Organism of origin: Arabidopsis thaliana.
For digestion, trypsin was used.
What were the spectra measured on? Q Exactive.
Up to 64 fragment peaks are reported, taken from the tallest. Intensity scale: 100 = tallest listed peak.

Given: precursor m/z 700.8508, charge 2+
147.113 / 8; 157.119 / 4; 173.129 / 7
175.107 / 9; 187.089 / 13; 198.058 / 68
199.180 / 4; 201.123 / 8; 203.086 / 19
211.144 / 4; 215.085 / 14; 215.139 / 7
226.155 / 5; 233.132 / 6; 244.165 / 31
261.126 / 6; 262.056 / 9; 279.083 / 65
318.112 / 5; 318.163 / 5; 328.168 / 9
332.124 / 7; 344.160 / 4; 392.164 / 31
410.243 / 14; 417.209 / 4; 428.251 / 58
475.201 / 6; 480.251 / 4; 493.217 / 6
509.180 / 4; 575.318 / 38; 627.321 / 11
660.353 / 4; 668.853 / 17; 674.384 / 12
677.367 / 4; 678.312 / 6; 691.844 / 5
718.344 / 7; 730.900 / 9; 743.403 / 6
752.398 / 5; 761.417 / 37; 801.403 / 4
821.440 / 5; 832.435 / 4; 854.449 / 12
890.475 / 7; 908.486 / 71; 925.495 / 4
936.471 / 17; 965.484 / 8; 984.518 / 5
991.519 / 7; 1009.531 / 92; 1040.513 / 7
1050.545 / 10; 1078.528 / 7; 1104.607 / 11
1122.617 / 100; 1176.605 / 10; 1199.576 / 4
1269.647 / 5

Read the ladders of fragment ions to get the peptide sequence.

The precursor ion (m/z 700.8508, charge 2+) has a neutral mass of 1399.687 Da.

The y ladder begins at 19.018 (water plus a proton) and is read from the C-terminus:
y1 147.113: +128.095 = K
y2 244.165: +97.052 = P
y4 428.251: +184.086 = maybe P + S; order not shown
y5 575.318: +147.067 = F
y6 674.384: +99.066 = V
y7 761.417: +87.033 = S
y8 908.486: +147.069 = F
y9 1009.531: +101.045 = T
y10 1122.617: +113.086 = L/I
y11 1269.647: +147.030 = M(+15.99)
Step from the final y ion to the whole peptide (MH+): 131.05 = M

b ladder, read from the N-terminal end, beginning with a proton (1.007):
b2 279.083: +278.076 = maybe D + Y, or M + M(+15.99); order not shown
b3 392.164: +113.081 = L/I
b4 493.217: +101.053 = T

The steps fix MM(+15.99)LTFSVF(184.086 Da)PK, where a mass stands for residues that they leave open. Read L as L or I.

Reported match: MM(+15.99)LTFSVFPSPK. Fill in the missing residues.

- PS: calculated 184.085, observed 184.086
Total: 1399.688 Da calculated, 1399.687 Da from the precursor.

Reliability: very likely, 90%
Lower-ranked matches: M(+15.99)MLTFSVFPSPK (long shot, 10%)
Ions assigned (top candidate):
147.11	y1
215.09	b2-CH4SO
215.14	int LT
226.16	y2-H2O
233.13	int M(+15.99)L-CO
244.17	y2
261.13	int M(+15.99)L
279.08	b2
328.17	b3-CH4SO
392.16	b3
410.24	y4-H2O
428.25	y4
475.20	b4-H2O
493.22	b4
575.32	y5
668.85	precursor-CH4SO++
674.38	y6
691.84	precursor-H2O++
743.40	y7-H2O
761.42	y7
890.48	y8-H2O
908.49	y8
991.52	y9-H2O
1009.53	y9
1104.61	y10-H2O
1122.62	y10
1269.65	y11